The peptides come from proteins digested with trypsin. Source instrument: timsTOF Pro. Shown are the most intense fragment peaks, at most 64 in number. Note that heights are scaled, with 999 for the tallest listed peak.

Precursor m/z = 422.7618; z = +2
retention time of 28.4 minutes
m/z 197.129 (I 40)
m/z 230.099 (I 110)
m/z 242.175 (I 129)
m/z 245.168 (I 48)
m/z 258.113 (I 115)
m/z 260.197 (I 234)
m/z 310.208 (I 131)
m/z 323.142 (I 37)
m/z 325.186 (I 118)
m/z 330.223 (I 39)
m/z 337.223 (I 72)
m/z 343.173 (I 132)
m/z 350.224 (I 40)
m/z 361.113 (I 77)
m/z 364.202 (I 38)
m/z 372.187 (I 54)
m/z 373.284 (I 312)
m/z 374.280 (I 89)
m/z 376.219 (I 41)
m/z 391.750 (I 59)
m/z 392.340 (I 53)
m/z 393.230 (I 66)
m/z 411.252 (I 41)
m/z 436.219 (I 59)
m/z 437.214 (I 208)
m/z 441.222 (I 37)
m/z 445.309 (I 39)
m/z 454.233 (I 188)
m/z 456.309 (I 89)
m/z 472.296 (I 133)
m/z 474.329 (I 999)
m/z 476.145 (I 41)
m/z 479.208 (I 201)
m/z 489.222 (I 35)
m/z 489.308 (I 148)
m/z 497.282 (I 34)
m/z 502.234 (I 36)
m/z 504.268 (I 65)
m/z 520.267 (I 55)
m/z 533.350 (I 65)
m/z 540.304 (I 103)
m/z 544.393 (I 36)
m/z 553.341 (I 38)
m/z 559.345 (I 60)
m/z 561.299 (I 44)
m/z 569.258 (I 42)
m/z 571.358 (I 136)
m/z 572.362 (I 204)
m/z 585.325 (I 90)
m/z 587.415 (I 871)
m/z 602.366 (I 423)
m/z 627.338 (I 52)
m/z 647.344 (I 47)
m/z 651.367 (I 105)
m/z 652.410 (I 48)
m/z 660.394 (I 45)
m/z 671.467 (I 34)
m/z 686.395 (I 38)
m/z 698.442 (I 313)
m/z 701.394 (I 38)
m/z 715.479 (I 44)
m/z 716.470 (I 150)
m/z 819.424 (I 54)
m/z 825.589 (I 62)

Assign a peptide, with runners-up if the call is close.
1. EQITLIK	95%

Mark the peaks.
258.113 b2 | 260.197 y2 | 373.284 y3 | 454.233 b4-18 | 456.309 y4-18 | 474.329 y4 | 585.325 b5 | 587.415 y5 | 698.442 y6-17 | 715.479 y6